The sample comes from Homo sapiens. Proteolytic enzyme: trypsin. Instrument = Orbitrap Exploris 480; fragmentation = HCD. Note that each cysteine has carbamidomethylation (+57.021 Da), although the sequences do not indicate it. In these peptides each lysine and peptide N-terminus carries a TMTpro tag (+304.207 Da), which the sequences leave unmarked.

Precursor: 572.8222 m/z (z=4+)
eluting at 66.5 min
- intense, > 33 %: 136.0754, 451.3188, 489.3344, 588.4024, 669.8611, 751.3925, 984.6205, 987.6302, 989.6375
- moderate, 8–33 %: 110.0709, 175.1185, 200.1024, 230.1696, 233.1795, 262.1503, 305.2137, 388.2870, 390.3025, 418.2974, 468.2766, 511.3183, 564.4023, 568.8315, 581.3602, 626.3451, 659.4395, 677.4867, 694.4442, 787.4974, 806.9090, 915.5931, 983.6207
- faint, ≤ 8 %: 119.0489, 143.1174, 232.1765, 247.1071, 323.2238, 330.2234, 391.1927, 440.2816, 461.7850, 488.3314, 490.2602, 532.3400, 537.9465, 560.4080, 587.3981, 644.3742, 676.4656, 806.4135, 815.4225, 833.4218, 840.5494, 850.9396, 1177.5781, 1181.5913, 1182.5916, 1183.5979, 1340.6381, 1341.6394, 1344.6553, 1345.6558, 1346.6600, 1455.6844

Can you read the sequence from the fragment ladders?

Precursor at m/z 572.8222 and 4+, hence neutral mass 2287.260 Da.

y fragments, read from the C-terminus, starting with one water and one proton (19.018):
y1 175.1185: +156.1007 = R
y2 262.1503: +87.0318 = S
y3 391.1927: +129.0424 = E
y4 490.2602: +99.0675 = V
Final y -> MH+: 1798.01 = an unresolved gap

b series, reading in from the N-terminus, initial value a proton (1.007):
b1 418.2974: +417.2901 = L/I with the terminal +304.21
b2 489.3344: +71.0370 = A
b3 588.4024: +99.0680 = V
b4 659.4395: +71.0371 = A
b5 787.4974: +128.0579 = Q

From b 787.4974, y 490.2602 and the neutral mass: 1011.52 = an unresolved gap

Reading, N- to C-terminus: LAVAQ[1011.52 Da]VESR (unresolved stretches are given as masses). Mass does not tell L from I, so L stands for either.

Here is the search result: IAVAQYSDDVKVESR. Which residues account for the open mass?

1011.52 Da is YSDDVK(tmtpro), whose residues add up to 1011.520.
Total: 2287.267 Da calculated, 2287.260 Da from the precursor.

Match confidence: confident, 99%
Matched peaks: immonium Y at 136.0754 | y1 at 175.1185 | internal AQ at 200.1024 | y2 at 262.1503 | cleaved tag at 305.2137 | a1 at 390.3025 | y3 at 391.1927 | b1 at 418.2974 | y5^2+ at 461.7850 | b2 at 489.3344 | y4 at 490.2602 | y6^2+ at 511.3183 | a3 at 560.4080 | y7^2+ at 568.8315 | b3 at 588.4024 | y8^2+ at 626.3451 | b4 at 659.4395 | y9^2+ at 669.8611 | y10^2+ at 751.3925 | b5 at 787.4974 | y11-H2O^2+ at 806.4135 | y11-NH3^2+ at 806.9090 | y11^2+ at 815.4225 | y12^2+ at 850.9396